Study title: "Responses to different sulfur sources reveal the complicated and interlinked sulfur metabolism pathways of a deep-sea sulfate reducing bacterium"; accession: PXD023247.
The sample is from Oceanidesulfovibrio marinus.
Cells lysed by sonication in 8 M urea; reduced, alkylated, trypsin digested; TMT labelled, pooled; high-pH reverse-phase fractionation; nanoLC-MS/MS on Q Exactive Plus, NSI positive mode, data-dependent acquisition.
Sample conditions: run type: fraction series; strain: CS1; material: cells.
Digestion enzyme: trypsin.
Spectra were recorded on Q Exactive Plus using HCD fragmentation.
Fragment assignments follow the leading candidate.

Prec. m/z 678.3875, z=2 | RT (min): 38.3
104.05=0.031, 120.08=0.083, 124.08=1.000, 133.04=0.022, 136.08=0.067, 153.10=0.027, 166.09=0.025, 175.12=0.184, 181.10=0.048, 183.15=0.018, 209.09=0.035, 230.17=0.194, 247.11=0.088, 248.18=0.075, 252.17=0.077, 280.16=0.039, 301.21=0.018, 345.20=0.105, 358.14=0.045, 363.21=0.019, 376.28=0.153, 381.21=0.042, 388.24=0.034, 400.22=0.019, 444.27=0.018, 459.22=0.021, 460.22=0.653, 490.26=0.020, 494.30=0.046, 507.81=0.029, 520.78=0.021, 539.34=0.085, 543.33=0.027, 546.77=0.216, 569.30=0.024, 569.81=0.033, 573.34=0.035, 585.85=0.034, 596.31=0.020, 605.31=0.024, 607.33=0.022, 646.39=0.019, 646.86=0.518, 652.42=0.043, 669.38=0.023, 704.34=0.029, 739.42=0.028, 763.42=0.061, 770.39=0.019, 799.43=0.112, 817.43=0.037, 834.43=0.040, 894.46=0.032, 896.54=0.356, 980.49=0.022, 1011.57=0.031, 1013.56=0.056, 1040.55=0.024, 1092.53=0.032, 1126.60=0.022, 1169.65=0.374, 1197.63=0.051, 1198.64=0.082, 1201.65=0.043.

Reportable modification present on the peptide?
Yes, the peptide bears a TMT 6/10/11-plex tag on the N-terminus and a TMT 6/10/11-plex tag on K7.

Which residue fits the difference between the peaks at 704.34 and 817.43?
The distance between the peaks is 113.09, which fits the residue mass of leucine or isoleucine (L/I), 113.08.

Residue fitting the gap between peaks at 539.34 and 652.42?
It works out to 113.08, which fits leucine or isoleucine (L/I) (residue mass 113.08).

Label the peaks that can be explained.
- 376.28: y1 +K(+229.16)
- 539.34: y2 +Y
- 652.42: y3 +L
- 896.54: y5 +PF
- 1011.57: y6 +D
- 345.20: b1 +(+229.16)-D
- 460.22: b2 +D
- 704.34: b4 +PF
- 817.43: b5 +L
- 980.49: b6 +Y
- 669.38: parent-18(2+)
- 120.08: imm(F)
- 136.08: imm(Y)
- 230.17: intact tag

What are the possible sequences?
(+229.16)-DDPFLYK(+229.16) (confidence 98%)

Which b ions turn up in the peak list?
b1, b2, b4, b5 and b6.